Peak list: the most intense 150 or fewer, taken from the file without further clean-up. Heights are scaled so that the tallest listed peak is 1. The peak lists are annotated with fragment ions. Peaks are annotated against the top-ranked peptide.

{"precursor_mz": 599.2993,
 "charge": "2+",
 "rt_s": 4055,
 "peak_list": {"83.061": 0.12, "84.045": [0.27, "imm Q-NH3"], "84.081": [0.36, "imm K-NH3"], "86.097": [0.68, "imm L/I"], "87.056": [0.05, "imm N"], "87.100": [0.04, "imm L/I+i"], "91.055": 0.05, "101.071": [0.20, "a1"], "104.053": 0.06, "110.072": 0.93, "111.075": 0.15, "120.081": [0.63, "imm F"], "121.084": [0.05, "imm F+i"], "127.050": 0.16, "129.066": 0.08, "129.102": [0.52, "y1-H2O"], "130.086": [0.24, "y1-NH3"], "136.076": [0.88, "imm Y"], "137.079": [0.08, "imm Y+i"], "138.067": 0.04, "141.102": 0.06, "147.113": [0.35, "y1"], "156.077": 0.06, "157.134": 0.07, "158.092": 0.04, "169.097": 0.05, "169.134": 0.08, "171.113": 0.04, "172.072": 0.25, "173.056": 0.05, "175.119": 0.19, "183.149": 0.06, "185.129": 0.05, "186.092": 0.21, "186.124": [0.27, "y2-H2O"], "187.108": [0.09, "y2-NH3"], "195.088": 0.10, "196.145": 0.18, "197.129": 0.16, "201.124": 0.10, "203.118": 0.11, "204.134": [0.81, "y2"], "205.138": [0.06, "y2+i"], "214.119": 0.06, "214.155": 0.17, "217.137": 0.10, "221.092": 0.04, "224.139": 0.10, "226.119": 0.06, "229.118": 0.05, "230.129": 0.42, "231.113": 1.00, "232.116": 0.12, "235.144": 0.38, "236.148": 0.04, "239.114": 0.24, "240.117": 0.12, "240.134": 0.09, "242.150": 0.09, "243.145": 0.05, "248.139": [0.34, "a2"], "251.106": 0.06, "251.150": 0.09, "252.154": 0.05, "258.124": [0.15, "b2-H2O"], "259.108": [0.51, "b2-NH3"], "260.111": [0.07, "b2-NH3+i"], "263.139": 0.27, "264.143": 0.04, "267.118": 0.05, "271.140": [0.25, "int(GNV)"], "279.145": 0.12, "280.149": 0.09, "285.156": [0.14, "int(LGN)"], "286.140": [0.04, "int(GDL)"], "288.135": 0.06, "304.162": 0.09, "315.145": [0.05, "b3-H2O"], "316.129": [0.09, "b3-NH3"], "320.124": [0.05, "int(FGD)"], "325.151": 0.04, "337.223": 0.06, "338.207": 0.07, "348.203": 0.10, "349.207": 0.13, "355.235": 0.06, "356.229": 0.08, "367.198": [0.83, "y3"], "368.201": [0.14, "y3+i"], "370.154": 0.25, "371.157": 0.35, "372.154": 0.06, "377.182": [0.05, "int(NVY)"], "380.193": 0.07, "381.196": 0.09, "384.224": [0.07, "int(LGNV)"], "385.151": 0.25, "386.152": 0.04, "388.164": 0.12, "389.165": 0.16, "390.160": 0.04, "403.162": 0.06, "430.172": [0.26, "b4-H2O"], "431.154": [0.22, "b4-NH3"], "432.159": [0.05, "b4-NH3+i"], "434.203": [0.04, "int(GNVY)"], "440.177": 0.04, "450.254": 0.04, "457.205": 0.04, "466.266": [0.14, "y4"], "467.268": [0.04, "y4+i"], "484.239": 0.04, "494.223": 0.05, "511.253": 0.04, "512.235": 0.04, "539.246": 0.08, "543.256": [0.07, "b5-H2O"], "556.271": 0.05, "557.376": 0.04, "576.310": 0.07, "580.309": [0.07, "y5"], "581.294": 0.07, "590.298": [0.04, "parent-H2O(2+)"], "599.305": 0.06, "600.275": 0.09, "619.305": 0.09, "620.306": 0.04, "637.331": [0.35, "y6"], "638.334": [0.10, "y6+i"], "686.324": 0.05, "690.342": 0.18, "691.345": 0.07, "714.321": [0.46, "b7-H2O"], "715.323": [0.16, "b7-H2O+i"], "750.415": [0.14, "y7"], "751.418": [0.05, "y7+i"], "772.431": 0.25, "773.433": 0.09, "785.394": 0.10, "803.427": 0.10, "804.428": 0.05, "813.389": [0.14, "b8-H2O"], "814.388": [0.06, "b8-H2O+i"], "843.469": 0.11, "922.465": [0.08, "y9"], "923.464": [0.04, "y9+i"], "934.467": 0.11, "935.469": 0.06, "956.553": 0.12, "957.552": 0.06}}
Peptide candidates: {"QFGDLGNVYGK": "99%"}
PTMs: none
Molecular formula: C54H80N14O17
Error: +1.2 ppm
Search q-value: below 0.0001
Protein match: Thymidylate synthase (thyA, P67046)
Residues: 141-151
Protein's organism: Staphylococcus aureus
Precursor neutral mass: 1196.584 Da
Likely also present: VYMIASVEER/2 at m/z 598.80, with y1 175.119, b2 263.139, y2 304.162, y5 619.305, y6 690.342, y7 803.427, y8 934.467

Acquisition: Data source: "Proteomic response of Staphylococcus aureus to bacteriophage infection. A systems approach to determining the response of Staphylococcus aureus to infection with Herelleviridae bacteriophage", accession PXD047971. Organism of origin: Staphylococcus aureus. Sample conditions: strain: SA191REV (sequence type 239); material: cells; medium: LB. Proteolytic enzyme: trypsin. Instrument: Q Exactive HF.